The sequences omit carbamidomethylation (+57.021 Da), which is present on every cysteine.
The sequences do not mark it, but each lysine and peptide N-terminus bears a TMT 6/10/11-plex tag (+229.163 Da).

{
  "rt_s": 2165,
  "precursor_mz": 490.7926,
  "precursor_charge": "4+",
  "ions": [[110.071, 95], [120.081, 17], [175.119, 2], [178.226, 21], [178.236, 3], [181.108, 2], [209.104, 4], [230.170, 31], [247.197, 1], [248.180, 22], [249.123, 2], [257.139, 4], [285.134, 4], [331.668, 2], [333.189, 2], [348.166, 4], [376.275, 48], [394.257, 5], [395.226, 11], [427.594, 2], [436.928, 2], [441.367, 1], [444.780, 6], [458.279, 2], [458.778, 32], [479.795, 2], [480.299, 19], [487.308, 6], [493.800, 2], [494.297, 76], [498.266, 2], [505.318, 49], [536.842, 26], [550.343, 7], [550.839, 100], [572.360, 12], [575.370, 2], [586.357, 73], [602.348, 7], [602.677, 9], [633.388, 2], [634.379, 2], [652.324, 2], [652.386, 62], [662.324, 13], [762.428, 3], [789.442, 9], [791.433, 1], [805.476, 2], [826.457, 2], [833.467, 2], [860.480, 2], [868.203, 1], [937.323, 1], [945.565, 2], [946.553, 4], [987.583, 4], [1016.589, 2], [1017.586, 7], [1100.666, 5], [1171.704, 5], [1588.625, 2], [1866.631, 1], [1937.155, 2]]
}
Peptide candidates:
1. AKEEALAHFEK [99%]
Theoretical neutral mass: 1959.1398 Da
Explained intensity: 76%
Bond coverage: 8 of 10
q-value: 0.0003
Source protein: RING-type E3 ubiquitin transferase (Trim36, F1LY63)
Taxon: Rattus norvegicus
Stretches of unproven order: A1-E3
Ion assignments: 110.071: immonium H; 120.081: immonium F; 181.108: internal AH-CO; 209.104: internal AH; 230.170: whole tag; 257.139: internal HF-CO; 285.134: internal HF; 376.275: y1; 394.257: b3 2+; 395.226: y4 2+; 436.928: b8 3+; 458.778: b4 2+; 487.308: y2-H2O; 494.297: b5 2+; 505.318: y2; 550.839: b6 2+; 586.357: b7 2+; 634.379: y3-H2O; 652.386: y3; 789.442: y4; 860.480: y5; 987.583: b5; 1100.666: b6; 1171.704: b7

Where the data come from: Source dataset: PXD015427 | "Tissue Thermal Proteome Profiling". This sample is of Rattus norvegicus origin. Thermal proteome profiling is applied to tissues from animals dosed with the histone deacetylase inhibitor panobinostat, and to whole blood, to map proteome-wide thermal stability and organ-specific target and off-target engagement. Samples heated across a temperature range are multiplexed with TMT10 labels, so each run holds several temperature points. Enzymatic digestion was performed using trypsin. Fragment spectra were generated by HCD and measured on Q Exactive.